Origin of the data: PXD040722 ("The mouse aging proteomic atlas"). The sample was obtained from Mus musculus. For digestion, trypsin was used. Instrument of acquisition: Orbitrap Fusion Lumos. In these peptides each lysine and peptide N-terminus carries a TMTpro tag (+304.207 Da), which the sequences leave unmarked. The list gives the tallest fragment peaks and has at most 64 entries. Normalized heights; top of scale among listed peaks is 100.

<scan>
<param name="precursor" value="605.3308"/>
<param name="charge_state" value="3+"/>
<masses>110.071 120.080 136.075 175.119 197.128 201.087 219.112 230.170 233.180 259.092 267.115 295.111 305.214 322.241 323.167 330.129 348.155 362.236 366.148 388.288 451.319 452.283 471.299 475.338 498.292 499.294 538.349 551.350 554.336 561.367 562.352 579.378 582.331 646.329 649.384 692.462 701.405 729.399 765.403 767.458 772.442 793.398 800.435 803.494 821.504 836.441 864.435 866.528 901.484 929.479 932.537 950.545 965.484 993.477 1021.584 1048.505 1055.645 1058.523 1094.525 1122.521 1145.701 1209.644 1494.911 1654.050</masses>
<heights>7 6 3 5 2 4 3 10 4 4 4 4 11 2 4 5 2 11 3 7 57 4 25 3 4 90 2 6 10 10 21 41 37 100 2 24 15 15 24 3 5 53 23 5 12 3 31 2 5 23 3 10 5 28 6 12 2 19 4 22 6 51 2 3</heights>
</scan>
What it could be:
#1 GHM[Oxidation]FAEELQK | secure
Modifications: oxidation on M3; Molecular formula: C68[13C]14H130N16[15N]4O23S; Monoisotopic mass: 1812.9690 Da; Precursor mass error: +0.9 ppm; Bond coverage: 9 of 9; Taxon: Mus musculus; Precursor neutral mass: 1812.971 Da; Order not fixed by the main ion series: none
Assigned peaks: 110.071 -> imm H, 120.080 -> imm F, 201.087 -> internal AE, 219.112 -> internal FA, 259.092 -> internal EE, 267.115 -> internal M[Oxidation]F-CO, 295.111 -> internal M[Oxidation]F, 305.214 -> whole tag, 330.129 -> internal AEE, 348.155 -> internal FAE, 362.236 -> b1+, 366.148 -> internal M[Oxidation]FA, 451.319 -> y1+, 471.299 -> a2+, 499.294 -> b2+, 561.367 -> y2-H2O+, 562.352 -> y2-NH3+, 579.378 -> y2+, 582.331 -> b3-CH4SO+, 646.329 -> b3+, 692.462 -> y3+, 729.399 -> b4-CH4SO+, 765.403 -> a4+, 793.398 -> b4+, 800.435 -> b5-CH4SO+, 803.494 -> y4-H2O+, 821.504 -> y4+, 836.441 -> a5+, 864.435 -> b5+, 929.479 -> b6-CH4SO+, 932.537 -> y5-H2O+, 950.545 -> y5+, 965.484 -> a6+, 993.477 -> b6+, 1021.584 -> y6+, 1058.523 -> b7-CH4SO+, 1094.525 -> a7+, 1122.521 -> b7+